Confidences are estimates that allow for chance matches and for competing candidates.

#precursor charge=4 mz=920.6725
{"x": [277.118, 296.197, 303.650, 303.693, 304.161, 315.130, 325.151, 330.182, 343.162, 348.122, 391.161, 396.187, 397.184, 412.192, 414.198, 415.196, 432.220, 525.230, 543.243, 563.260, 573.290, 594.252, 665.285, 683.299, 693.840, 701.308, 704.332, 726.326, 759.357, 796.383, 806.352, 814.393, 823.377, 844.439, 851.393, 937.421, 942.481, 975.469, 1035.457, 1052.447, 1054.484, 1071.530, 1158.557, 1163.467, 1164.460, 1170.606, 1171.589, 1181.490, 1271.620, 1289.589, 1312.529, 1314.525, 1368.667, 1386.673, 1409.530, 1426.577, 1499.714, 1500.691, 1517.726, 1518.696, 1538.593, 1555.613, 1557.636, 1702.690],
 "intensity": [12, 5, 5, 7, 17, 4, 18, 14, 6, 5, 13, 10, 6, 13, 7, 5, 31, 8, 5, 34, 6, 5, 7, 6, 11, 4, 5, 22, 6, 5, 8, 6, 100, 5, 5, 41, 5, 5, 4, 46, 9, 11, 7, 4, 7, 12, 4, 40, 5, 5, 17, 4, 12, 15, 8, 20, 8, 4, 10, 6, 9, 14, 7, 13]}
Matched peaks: 304.161 = y2, 432.220 = y3, 563.260 = y4, 726.326 = y5, 823.377 = y6, 412.192 = y6++, 937.421 = y7, 1052.447 = y8, 1181.490 = y9, 1312.529 = y10, 1426.577 = y11, 1555.613 = y12, 1702.690 = y13, 343.162 = b3, 414.198 = b4, 543.243 = b5, 701.308 = b7, 814.393 = b8, 942.481 = b9, 1071.530 = b10, 1170.606 = b11, 1386.673 = b13, 693.840 = b13++, 1517.726 = b14, 759.357 = b14++, 415.196 = y3-NH3, 806.352 = y6-NH3, 1164.460 = y9-NH3, 1538.593 = y12-NH3, 325.151 = b3-H2O, 396.187 = b4-H2O, 525.230 = b5-H2O, 683.299 = b7-H2O, 796.383 = b8-H2O, 1368.667 = b13-H2O, 1499.714 = b14-H2O, 1500.691 = b14-NH3, 277.118 = internal FE, 315.130 = internal NAE, 348.122 = internal TDM, 391.161 = internal FEN
Matches:
* EVNAESALKEVTDMFVTLFENMEDNPYMQER	near certain
Monoisotopic mass: 3678.6528 Da | Share of listed intensity explained: 82% | Bond coverage: 22 of 30 | Protein: Phosphoenolpyruvate-protein phosphotransferase (ptsI, P45595) | Location: 98-128 | Neutral mass: 3678.661 Da | Order taken from the database: E1-N3, S6-A7, T12-D13, F15-L18, E30-R31

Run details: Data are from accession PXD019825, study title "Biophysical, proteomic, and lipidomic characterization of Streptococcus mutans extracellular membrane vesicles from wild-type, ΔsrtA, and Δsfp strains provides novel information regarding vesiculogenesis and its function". The origin of the sample is Streptococcus mutans serotype C. Experimental condition: material: cytoplasmic membrane; medium: Terleckyj defined medium; genotype: wild type. Proteolysis was carried out with trypsin. Data acquired on Q Exactive HF.